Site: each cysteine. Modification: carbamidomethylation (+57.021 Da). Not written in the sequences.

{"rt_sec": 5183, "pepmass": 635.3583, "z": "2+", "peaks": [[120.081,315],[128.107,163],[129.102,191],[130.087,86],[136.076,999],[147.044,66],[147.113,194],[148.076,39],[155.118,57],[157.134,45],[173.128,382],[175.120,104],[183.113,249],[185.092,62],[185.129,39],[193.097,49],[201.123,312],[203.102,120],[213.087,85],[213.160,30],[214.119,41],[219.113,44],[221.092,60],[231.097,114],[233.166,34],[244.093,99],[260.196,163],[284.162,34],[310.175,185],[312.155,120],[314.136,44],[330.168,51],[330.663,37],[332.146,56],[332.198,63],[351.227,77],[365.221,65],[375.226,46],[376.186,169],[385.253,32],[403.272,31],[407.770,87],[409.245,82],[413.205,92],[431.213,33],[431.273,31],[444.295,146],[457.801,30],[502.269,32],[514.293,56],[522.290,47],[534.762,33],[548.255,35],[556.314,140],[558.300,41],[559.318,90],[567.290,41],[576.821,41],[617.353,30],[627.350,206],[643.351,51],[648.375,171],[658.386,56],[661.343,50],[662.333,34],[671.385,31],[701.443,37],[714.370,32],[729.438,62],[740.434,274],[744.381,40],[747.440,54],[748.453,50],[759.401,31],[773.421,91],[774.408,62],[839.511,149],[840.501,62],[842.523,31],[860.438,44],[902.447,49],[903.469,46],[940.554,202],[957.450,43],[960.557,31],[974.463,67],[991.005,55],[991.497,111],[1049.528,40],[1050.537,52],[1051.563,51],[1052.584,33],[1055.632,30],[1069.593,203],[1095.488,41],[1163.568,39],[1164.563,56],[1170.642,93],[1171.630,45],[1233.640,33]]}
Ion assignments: y1+ +K at 147.113 | y2+ +Y at 310.175 | y3+ +V at 409.245 | y4+ +F at 556.314 | y5+ +A at 627.350 | y6+ +L at 740.434 | y7+ +V at 839.511 | y8+ +T at 940.554 | y9+ +E at 1069.593 | y10+ +T at 1170.642 | b2+ +VT at 201.123 | b3+ +E at 330.168 | b4+ +T at 431.213 | y1-H2O+ at 129.102 | y1-NH3+ at 130.087 | y10-H2O++ at 576.821 | b2-H2O+ at 183.113 | b3-H2O+ at 312.155 | b4-H2O+ at 413.205 | a2+ at 173.128 | int. LA-CO at 157.134 | int. LA at 185.129 | int. TE-CO at 203.102 | int. TE-H2O at 213.087 | int. VL at 213.160 | int. AF at 219.113 | int. TE at 231.097 | int. TET-H2O at 314.136 | int. TET at 332.146 | int. LAF at 332.198 | Imm-F at 120.081 | Imm-Y at 136.076
Peptide call: VTETVLAFVYK - 99%
Mods: none; Formula: C61H96N12O17; Monoisotopic mass: 1268.7016 Da; Precursor mass error: +0.3 ppm; Precursor neutral mass: 1268.702 Da; Order not fixed by the main ion series: none

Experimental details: The proteins had been digested by trypsin. Analysis was carried out on Q Exactive HF.